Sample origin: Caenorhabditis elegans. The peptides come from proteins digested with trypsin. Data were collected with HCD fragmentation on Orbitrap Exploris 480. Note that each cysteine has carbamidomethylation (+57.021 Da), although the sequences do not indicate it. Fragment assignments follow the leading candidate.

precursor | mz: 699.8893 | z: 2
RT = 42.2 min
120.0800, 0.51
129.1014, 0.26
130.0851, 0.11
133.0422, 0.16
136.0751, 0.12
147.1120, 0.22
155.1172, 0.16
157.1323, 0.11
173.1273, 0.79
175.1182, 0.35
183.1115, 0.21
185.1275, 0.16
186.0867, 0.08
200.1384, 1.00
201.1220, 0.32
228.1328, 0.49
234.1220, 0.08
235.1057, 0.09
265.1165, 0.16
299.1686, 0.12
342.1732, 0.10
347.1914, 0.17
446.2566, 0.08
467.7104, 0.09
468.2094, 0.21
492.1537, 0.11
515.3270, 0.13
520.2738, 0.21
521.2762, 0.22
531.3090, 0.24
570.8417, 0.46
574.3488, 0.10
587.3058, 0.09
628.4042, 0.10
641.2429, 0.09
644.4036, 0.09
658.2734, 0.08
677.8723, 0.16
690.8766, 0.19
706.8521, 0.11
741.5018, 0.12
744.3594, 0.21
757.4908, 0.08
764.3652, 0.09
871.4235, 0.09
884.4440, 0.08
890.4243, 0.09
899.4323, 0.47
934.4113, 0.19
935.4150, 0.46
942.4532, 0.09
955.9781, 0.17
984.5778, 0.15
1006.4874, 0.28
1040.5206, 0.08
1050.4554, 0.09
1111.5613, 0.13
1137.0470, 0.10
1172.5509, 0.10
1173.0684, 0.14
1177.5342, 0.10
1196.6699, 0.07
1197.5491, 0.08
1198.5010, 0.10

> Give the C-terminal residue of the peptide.
R (arginine).

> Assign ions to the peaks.
y1	175.12
y5	515.33
y10 2+	570.84
y6	628.40
b5-NH3	641.24
b5	658.27
p-H2O 2+	690.88
y7	741.50
b7	884.44
y9	984.58
b9	1040.52
b10	1111.56

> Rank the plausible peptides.
[Acetyl]-TDRNELIGVAIR
Match confidence: high, 99%

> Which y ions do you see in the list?
y1, y5, y6, y7, y9 and y10.